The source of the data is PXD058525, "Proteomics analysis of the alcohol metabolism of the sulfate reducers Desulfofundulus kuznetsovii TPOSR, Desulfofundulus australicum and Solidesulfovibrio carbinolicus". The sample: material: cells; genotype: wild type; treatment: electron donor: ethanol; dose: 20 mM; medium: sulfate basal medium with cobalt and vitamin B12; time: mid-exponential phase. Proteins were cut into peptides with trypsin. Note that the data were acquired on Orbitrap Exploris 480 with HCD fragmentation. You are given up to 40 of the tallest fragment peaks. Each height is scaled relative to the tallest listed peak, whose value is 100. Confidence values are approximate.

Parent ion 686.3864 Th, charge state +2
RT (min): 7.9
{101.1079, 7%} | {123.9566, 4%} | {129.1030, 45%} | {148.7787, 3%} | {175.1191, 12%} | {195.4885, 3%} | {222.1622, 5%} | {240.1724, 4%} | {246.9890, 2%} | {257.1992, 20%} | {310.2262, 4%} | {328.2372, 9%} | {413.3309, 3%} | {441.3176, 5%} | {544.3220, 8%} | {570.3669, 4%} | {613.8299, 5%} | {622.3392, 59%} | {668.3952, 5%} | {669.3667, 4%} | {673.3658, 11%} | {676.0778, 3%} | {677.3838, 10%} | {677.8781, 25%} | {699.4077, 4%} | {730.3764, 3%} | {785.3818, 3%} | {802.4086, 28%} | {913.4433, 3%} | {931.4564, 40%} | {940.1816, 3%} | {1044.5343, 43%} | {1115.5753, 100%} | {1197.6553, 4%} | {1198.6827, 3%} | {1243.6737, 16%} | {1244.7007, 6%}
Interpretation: KKALEEENAALR
Confidence: 0.99
Chemical formula: C58H102N18O20 | Precursor error: +4.7 ppm | Matched intensity: 83% | Bonds covered: 8 of 11 | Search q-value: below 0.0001 | Source protein: Cell division protein ZapB (C3Y92_17990, A0A4P6HPK9) | Measured neutral mass: 1370.758 Da
Identified fragments:
{101.1079, 7%} [a1] | {123.9566, 4%} [none] | {129.1030, 45%} [none] | {148.7787, 3%} [none] | {175.1191, 12%} [y1] | {195.4885, 3%} [none] | {222.1622, 5%} [none] | {240.1724, 4%} [b2-NH3] | {246.9890, 2%} [none] | {257.1992, 20%} [b2] | {310.2262, 4%} [b3-H2O] | {328.2372, 9%} [b3] | {413.3309, 3%} [none] | {441.3176, 5%} [b4] | {544.3220, 8%} [y5] | {570.3669, 4%} [b5] | {613.8299, 5%} [y11-NH3^2] | {622.3392, 59%} [y11^2] | {668.3952, 5%} [none] | {669.3667, 4%} [none] | {673.3658, 11%} [y6] | {676.0778, 3%} [none] | {677.3838, 10%} [precursor-H2O^2] | {677.8781, 25%} [precursor-NH3^2] | {699.4077, 4%} [b6] | {730.3764, 3%} [none] | {785.3818, 3%} [y7-NH3] | {802.4086, 28%} [y7] | {913.4433, 3%} [y8-H2O] | {931.4564, 40%} [y8] | {940.1816, 3%} [none] | {1044.5343, 43%} [y9] | {1115.5753, 100%} [y10] | {1197.6553, 4%} [b11] | {1198.6827, 3%} [none] | {1243.6737, 16%} [y11] | {1244.7007, 6%} [none]